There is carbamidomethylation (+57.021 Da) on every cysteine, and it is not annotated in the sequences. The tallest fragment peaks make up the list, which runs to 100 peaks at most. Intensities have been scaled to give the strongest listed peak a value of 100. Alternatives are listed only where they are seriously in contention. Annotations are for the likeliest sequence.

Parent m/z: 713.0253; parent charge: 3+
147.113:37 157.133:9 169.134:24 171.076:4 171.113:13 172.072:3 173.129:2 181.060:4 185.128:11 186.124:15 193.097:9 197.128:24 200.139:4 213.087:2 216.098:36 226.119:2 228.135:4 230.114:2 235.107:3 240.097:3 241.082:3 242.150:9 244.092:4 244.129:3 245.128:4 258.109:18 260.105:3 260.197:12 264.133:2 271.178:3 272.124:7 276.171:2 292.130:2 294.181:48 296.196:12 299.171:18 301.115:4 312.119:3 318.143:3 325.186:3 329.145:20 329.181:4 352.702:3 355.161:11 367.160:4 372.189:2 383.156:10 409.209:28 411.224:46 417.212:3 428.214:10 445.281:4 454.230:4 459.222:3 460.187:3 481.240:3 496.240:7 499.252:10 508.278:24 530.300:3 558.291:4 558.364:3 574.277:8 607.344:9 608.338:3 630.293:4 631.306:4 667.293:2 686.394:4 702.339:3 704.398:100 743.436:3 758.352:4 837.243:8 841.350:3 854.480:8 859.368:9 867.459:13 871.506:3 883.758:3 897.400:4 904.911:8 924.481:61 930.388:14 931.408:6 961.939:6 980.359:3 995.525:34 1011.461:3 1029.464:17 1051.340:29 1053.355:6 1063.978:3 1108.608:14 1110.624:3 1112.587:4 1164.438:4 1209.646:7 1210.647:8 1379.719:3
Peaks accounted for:
  147.113 y1 +K
  294.181 y2 +F
  409.209 y3 +D
  508.278 y4 +V
  607.344 y5 +V
  704.398 y6 +P
  352.702 y6++
  867.459 y7 +Y
  924.481 y8 +G
  995.525 y9 +A
  1108.608 y10 +L
  1379.719 y13 +N(+0.98)GV
  171.113 b2 +GI
  299.171 b3 +Q
  428.214 b4 +E
  499.252 b5 +A
  630.293 b6 +M
  758.352 b7 +Q
  930.388 b9 +N(+0.98)G
  1029.464 b10 +V
  276.171 y2-H2O
  686.394 y6-H2O
  454.230 y8-NH3++
  481.240 b5-H2O
  1011.461 b10-H2O
  271.178 a3
  157.133 int(LA-CO)
  169.134 int(PV-CO)
  185.128 int(LA)
  197.128 int(PV)
  216.098 int(QN(+0.98)-CO)
  230.114 int(QE-CO)
  240.097 int(QE-H2O)
  242.150 int(IQ)
  244.092 int(QN(+0.98))
  258.109 int(QE)
  260.105 int(MQ)
  272.124 int(N(+0.98)GV)
  292.130 int(AGY)
  296.196 int(PVV)
  301.115 int(QN(+0.98)G)
  318.143 int(GYP)
  329.145 int(QEA)
  411.224 int(PVVD)
  417.212 int(GYPV)
  460.187 int(QEAM)
  558.291 int(PVVDF)
  608.338 y5 13C
Interpretation: GIQEAMQN(+0.98)GVLAGYPVVDFK (fairly high, 95%)
Theoretical neutral mass: 2136.0561 Da; Error: -1.0 ppm; Share of listed intensity explained: 73%; Cleavages seen: 17 of 19; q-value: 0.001; From protein: Elongation factor G (fusA, P56002); Protein's organism: Helicobacter pylori; Neutral mass: 2136.054 Da

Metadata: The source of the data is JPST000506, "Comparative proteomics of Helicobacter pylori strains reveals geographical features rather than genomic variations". Recorded for this sample: organism: Helicobacter pylori. The peptides come from proteins digested with trypsin.